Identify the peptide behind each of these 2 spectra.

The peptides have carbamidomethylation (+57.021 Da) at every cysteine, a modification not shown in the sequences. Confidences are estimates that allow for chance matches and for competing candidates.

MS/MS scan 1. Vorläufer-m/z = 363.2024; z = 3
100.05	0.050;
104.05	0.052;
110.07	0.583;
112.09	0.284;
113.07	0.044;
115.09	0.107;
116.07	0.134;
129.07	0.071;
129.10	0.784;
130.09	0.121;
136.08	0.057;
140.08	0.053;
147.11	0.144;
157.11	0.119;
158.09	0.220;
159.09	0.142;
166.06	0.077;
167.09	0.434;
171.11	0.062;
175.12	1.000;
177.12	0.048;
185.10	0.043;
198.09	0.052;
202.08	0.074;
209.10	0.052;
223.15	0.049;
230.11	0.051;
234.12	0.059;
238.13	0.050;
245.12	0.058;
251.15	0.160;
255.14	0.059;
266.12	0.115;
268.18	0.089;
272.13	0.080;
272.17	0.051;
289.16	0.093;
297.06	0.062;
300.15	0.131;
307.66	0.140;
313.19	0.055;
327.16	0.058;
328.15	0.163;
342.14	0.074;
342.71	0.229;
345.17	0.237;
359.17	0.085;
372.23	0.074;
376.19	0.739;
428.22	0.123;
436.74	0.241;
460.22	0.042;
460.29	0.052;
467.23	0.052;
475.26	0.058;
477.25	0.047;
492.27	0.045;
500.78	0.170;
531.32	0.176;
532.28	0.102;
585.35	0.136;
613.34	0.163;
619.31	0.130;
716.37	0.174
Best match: SKRPSGVSNR 0.99
From protein: Immunoglobulin lambda variable 2-23 (IGLV2-23, P01705) | Protein positions: 73-82 | Specificity: one end was not made by the enzyme | Order not shown by the fragments: none
Identified fragments: 175.12 -> y1 | 376.19 -> y3 | 112.09 -> R-NH3 immonium | 436.74 -> y8^2 | 158.09 -> y1-NH3 | 716.37 -> y7 | 500.78 -> y9^2 | 613.34 -> b6 | 585.35 -> a6 | 619.31 -> y6 | 428.22 -> y8-NH3^2 | 157.11 -> y1-H2O | 532.28 -> y5 | 289.16 -> y2 | 359.17 -> y3-NH3 | 272.13 -> y2-NH3 | 372.23 -> b3 | 475.26 -> y4 | 492.27 -> y9-NH3^2

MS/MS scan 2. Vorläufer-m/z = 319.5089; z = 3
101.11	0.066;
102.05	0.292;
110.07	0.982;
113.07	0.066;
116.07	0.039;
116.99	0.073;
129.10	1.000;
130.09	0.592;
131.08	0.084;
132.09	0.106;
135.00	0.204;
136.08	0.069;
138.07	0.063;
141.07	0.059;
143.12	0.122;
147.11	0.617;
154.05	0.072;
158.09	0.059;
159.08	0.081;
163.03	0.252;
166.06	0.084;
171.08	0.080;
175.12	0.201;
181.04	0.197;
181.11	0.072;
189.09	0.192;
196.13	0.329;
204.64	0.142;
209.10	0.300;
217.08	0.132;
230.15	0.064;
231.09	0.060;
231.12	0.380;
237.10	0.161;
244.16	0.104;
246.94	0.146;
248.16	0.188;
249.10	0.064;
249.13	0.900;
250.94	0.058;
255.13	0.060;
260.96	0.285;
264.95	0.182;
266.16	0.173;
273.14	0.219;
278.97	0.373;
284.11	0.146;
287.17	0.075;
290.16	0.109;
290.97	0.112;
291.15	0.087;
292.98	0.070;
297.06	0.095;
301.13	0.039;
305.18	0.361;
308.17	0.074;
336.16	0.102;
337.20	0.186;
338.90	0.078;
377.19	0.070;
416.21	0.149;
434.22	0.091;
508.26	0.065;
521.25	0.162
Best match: KHAVSEGTK 0.99
Specificity: one end was not made by the enzyme | Order not shown by the fragments: K1-H2
Identified fragments: 129.10 -> y1-H2O | 110.07 -> H immonium | 249.13 -> b2-NH3 | 147.11 -> y1 | 130.09 -> y1-NH3 | 231.12 -> y7^3 | 305.18 -> y3 | 209.10 -> y4-NH3^2 | 102.05 -> E immonium | 189.09 -> int. SE-CO | 248.16 -> y2 | 337.20 -> b3 | 266.16 -> b2 | 521.25 -> y5 | 416.21 -> y4-H2O | 217.08 -> int. SE | 434.22 -> y4 | 131.08 -> int. GT-CO | 159.08 -> int. GT | 287.17 -> y3-H2O | 308.17 -> int. HAV | 101.11 -> a1 | 230.15 -> y2-H2O | 141.07 -> int. GT-H2O | 116.07 -> y2-NH3^2

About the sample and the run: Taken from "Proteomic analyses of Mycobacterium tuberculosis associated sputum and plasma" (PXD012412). The study's record names Mycobacterium tuberculosis and Homo sapiens. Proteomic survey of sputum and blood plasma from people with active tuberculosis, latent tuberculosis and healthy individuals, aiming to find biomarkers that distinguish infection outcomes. Enzyme used for proteolysis: trypsin. Instrument = Q Exactive; fragmentation = HCD.